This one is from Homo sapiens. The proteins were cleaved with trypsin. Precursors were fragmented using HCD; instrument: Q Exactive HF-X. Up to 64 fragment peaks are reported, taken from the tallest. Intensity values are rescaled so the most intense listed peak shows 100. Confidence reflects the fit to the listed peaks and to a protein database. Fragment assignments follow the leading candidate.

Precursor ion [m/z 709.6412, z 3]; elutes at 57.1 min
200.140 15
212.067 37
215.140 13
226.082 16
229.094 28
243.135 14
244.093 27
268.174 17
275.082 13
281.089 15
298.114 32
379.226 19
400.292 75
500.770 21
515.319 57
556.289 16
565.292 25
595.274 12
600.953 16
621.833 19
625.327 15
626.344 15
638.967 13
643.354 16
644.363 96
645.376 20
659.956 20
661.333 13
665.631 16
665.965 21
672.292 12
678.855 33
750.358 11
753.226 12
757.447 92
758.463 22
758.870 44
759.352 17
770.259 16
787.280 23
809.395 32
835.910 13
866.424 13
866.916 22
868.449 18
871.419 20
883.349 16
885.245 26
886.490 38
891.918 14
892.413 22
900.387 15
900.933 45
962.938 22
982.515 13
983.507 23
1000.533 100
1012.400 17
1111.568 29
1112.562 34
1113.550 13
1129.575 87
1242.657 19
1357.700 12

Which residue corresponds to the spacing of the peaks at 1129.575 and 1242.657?
Spacing 113.082 -> leucine or isoleucine (L/I), residue mass 113.084.

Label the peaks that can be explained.
400.29 y3 +SR(+6)K(+4), 515.32 y4 +D, 644.36 y5 +E, 757.45 y6 +L, 379.23 y6++, 886.49 y7 +E, 1000.53 y8 +N, 500.77 y8++, 1129.58 y9 +E, 565.29 y9++, 1242.66 y10 +I, 621.83 y10++, 678.86 y11++ +N, 758.87 y12++ +C(cam), 809.40 y13++ +T, 229.09 b2 +NN, 982.52 y8-H2O, 983.51 y8-NH3, 1111.57 y9-H2O, 556.29 y9-H2O++, 750.36 y12-NH3++, 900.93 y15-H3PO4++, 212.07 b2-NH3, 298.11 b3-H3PO4, 787.28 b7-H3PO4, 215.14 int(IE-CO), 226.08 int(EN-H2O), 243.14 int(IE), 244.09 int(EN), 275.08 int(C(cam)N), 1112.56 y9-H2O isotope

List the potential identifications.
NNS(ph)NTC(cam)NIENELEDSR(+6)K(+4) - 0.99

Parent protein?
ATPase family AAA domain-containing protein 2 (ATAD2, Q6PL18), residues 1241 to 1257.

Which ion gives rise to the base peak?
It is y8 at m/z 1000.533: the last 8 residues (NELEDSRK), charge 1+.

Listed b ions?
b2.

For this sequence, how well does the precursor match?
A theoretical m/z of 709.6400 puts the error at +1.7 ppm.